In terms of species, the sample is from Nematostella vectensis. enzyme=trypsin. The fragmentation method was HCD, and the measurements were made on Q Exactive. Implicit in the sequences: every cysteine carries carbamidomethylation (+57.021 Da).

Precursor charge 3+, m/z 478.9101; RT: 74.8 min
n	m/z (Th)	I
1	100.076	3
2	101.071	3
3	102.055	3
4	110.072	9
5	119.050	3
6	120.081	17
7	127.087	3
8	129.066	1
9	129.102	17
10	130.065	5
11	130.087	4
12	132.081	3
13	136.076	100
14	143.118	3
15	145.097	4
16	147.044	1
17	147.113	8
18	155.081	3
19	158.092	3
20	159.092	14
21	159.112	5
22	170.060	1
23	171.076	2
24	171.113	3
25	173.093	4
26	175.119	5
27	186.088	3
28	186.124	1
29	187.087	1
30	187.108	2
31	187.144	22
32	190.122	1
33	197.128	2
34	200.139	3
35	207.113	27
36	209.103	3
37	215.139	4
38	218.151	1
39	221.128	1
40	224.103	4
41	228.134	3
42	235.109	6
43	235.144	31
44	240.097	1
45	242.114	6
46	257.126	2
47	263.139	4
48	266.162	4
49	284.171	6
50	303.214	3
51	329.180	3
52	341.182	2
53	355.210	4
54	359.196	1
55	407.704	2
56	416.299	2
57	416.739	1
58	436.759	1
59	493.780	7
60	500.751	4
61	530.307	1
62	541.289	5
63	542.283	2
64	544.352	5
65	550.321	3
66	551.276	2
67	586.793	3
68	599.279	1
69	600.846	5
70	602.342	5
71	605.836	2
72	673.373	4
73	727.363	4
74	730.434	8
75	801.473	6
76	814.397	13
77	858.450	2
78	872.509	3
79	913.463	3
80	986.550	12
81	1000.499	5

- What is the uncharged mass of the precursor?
  Multiplying (m/z − 1.00728) by 3 gives a neutral mass of 1433.708 Da.

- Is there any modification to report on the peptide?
  Nope.

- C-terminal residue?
  The residue is lysine (K).

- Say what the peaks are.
  110.072	H immonium
129.102	y1-H2O
130.087	y1-NH3
136.076	Y immonium
143.118	int VA-CO
145.097	int AT-CO
147.113	y1
155.081	int AT-H2O
159.092	W immonium
159.112	int SV-CO
171.113	int VA
173.093	int AT
187.108	int SV
209.103	int AH
235.144	a2
263.139	b2
266.162	y2-H2O
284.171	y2
355.210	y3
407.704	y6(2+)
500.751	y8(2+)
541.289	y4
551.276	y9(2+)
586.793	y10(2+)
727.363	y5
814.397	y6
913.463	y7
1000.499	y8

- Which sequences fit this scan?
  * YVATSVSWWAHK, 99%